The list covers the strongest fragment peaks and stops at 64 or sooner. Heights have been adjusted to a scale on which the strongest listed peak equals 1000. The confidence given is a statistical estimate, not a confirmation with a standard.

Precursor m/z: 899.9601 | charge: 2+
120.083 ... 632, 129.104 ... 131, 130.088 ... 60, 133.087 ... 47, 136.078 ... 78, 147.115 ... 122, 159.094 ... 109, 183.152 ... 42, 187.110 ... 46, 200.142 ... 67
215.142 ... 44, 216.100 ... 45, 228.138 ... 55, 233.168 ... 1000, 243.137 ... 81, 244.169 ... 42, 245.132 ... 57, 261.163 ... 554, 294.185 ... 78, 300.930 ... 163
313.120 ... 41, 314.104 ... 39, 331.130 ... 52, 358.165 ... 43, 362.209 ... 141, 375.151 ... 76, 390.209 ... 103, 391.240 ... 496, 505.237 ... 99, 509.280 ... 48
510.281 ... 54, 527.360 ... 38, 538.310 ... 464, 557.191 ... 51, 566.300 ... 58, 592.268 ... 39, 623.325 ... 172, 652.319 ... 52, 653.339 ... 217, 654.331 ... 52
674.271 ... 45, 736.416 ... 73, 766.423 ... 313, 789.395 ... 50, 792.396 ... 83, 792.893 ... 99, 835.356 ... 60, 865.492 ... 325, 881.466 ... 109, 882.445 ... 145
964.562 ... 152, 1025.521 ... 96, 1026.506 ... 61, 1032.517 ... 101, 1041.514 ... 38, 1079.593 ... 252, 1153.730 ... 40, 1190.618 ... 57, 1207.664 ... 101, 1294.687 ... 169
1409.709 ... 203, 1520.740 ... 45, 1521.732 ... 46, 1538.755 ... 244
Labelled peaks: 147.115 (y1+), 294.185 (y2+), 391.240 (y3+), 538.310 (y4+), 653.339 (y5+), 766.423 (y6+), 865.492 (y7+), 964.562 (y8+), 1079.593 (y9+), 1294.687 (y11+), 1409.709 (y12+), 1538.755 (y13+), 261.163 (b2+), 390.209 (b3+), 505.237 (b4+), 592.268 (b5+), 835.356 (b7+), 129.104 (y1-H2O+), 130.088 (y1-NH3+), 1190.618 (y10-NH3+), 1520.740 (y13-H2O+), 1521.732 (y13-NH3+), 233.168 (a2+), 362.209 (a3+), 215.142 (int LQ(+0.98)-CO), 216.100 (int SQ), 243.137 (int LQ(+0.98)), 245.132 (int FP), 313.120 (int DSQ-H2O), 331.130 (int DSQ), 358.165 (int LQ(+0.98)D), 120.083 (immonium F)
Call: FLQ(+0.98)DSQDVVLDFPFK
Probability correct: 99%
Modified residues: deamidation on Q3 | Elemental formula: C85H123N17O26 | Calculated monoisotopic mass: 1797.8825 Da | Precursor error: +12.9 ppm | Matched intensity: 73% | Bond coverage: 13 of 14 | From protein: Type III restriction-modification system methylation subunit (mod, A0A1Z5AXG4) | Residues: 88-102 | Measured neutral mass: 1797.906 Da | Residues whose order the peaks leave open: F1-L2

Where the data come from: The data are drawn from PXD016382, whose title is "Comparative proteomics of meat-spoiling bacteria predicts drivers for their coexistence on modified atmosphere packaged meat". Sample details: material: bacterial cells; medium: meat simulation medium; time: exponential growth phase. Digestion enzyme: trypsin. Note that the data were acquired on Q Exactive HF-X with HCD fragmentation.